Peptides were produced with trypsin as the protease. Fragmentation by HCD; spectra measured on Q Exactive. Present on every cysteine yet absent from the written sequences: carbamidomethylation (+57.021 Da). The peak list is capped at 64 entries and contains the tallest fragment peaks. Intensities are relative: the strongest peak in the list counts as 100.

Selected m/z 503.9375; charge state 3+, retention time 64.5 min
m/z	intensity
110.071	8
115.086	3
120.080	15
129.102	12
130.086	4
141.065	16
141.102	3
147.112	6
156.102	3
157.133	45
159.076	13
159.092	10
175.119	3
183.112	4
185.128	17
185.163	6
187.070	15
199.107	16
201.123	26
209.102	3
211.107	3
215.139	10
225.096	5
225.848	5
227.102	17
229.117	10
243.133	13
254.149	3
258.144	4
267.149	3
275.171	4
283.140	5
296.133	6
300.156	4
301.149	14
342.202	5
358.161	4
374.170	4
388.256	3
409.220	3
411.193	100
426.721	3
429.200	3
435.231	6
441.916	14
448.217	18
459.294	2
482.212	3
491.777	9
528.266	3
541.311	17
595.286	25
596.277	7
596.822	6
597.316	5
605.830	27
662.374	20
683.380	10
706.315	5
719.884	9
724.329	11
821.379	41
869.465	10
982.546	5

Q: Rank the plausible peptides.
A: ADIEVIWSHAIQK - 99%

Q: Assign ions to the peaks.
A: 110.07 (imm(H)), 129.10 (y1-H2O+), 130.09 (y1-NH3+), 147.11 (y1+), 157.13 (internal AI-CO), 159.08 (a2+), 159.09 (imm(W)), 185.13 (internal AI), 187.07 (b2+), 201.12 (internal DI-CO), 209.10 (internal HA), 215.14 (internal IE-CO), 225.10 (internal SH), 229.12 (internal DI), 243.13 (internal IE), 258.14 (y2-NH3+), 275.17 (y2+), 296.13 (internal SHA), 300.16 (b3+), 342.20 (y6++), 358.16 (internal DIE), 388.26 (y3+), 409.22 (internal SHAI), 411.19 (b4-H2O+), 426.72 (y7-NH3++), 429.20 (b4+), 435.23 (y7++), 441.92 (y11+++), 459.29 (y4+), 482.21 (internal WSHA), 491.78 (y8++), 528.27 (b5+), 541.31 (y9++), 596.82 (y10-H2O++), 597.32 (y10-NH3++), 605.83 (y10++), 662.37 (y11++), 683.38 (y6+), 719.88 (y12++), 869.47 (y7+), 982.55 (y8+)